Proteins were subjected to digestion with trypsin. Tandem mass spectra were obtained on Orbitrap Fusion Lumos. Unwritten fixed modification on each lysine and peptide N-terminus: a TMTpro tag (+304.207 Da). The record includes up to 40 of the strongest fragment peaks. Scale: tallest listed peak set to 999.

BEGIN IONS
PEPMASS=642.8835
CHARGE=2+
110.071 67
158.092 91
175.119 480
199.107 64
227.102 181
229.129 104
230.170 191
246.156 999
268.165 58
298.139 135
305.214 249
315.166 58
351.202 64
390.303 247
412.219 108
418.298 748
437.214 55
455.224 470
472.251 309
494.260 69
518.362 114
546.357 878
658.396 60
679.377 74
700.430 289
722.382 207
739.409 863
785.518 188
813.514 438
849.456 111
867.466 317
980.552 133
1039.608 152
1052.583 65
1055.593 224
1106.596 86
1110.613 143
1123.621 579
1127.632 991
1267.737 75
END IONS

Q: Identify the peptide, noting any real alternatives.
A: {"LQPGLPEAR": "99%"}

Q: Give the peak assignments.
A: 246.16 (y(2)), 546.36 (b(2)), 739.41 (y(7)), 418.30 (b(1)), 175.12 (y(1)), 455.22 (y(4)-NH3), 813.51 (b(5)), 867.47 (y(8)), 472.25 (y(4)), 700.43 (b(4)), 305.21 (whole tag), 390.30 (a(1)), 722.38 (y(7)-NH3), 785.52 (a(5)), 227.10 (int PE), 1039.61 (b(7)), 298.14 (int PEA), 518.36 (a(2)), 849.46 (y(8)-H2O), 229.13 (y(2)-NH3), 158.09 (y(1)-NH3), 494.26 (int PGLPE), 199.11 (int PE-CO), 268.17 (int PGL)

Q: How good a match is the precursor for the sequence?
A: The theoretical value, m/z 642.8834, yields a relative error of +0.2 ppm.